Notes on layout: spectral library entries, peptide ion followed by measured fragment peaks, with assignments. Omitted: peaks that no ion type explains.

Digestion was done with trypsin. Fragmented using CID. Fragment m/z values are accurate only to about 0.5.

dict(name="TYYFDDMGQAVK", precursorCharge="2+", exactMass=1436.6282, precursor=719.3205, MZ=[237.04, 265.16, 428.25, 502.33, 503.37, 547.23, 587.37, 633.36, 634.34, 669.07, 690.47, 691.55, 710.24, 748.48, 787.40, 805.39, 863.45, 864.42, 992.57, 1010.54, 1011.60, 1121.62, 1122.62, 1156.65, 1173.62, 1174.63, 1192.56, 1291.65, 1292.65], relInt=[280, 184, 223, 170, 31, 59, 533, 119, 30, 103, 59, 31, 99, 163, 41, 55, 493, 123, 28, 576, 303, 54, 28, 28, 999, 403, 45, 200, 143], annotation=["a2", "b2", "b3", "y5", "y5 iso1", "a4", "y10(2+)", "y6", "y6 iso1", "y11(2+)", "b5", "b5 iso1", "parent-H2O(2+)", "y7", "b6-H2O", "b6", "y8", "y8 iso1", "y9-H2O", "y9", "y9 iso1", "b9", "b9 iso1", "y10-NH3", "y10", "y10 iso1", "b10", "b11", "b11 iso1"])
Assignment confidence: 0.99

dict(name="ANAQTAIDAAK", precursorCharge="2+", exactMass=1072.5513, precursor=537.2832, MZ=[186.18, 257.28, 289.32, 368.30, 385.22, 404.28, 405.43, 435.81, 486.29, 517.30, 528.53, 557.29, 588.43, 589.53, 653.33, 654.36, 670.33, 689.43, 690.59, 817.55, 818.41, 888.54, 889.55, 927.55], relInt=[53, 57, 22, 49, 38, 120, 14, 35, 27, 79, 999, 22, 101, 16, 59, 15, 45, 238, 31, 104, 21, 185, 49, 23], annotation=["b2", "b3", "y3", "b4-NH3", "b4", "y4", "y4 iso1", "y9-H2O(2+)", "b5", "y5", "parent-H2O(2+)", "b6", "y6", "y6 iso1", "b7-NH3", "b7-NH3 iso1", "b7", "y7", "y7 iso1", "y8", "y8 iso1", "y9", "y9 iso1", "b10"])
Assignment confidence: 0.99

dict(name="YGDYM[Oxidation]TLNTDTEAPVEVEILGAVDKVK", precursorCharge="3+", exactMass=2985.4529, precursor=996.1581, MZ=[646.32, 716.58, 717.57, 748.75, 829.64, 842.41, 844.49, 848.65, 899.28, 942.77, 956.77, 1007.11, 1064.43, 1171.46, 1245.04, 1300.04, 1326.40, 1491.88, 1496.08, 1497.09], relInt=[60, 210, 90, 235, 84, 174, 96, 57, 166, 64, 274, 108, 999, 668, 204, 127, 51, 63, 131, 58], annotation=["b5", "y7", "y7 iso1", "y14(2+)", "y8", "b7-H2O", "b15(2+)", "y16(2+)", "y17(2+)", "y9", "y18(2+)", "y19(2+)", "y20(2+)", "y22(2+)", "y23(2+)", "y12", "y24(2+)", "b13", "y14", "y14 iso1"])
Assignment confidence: 0.99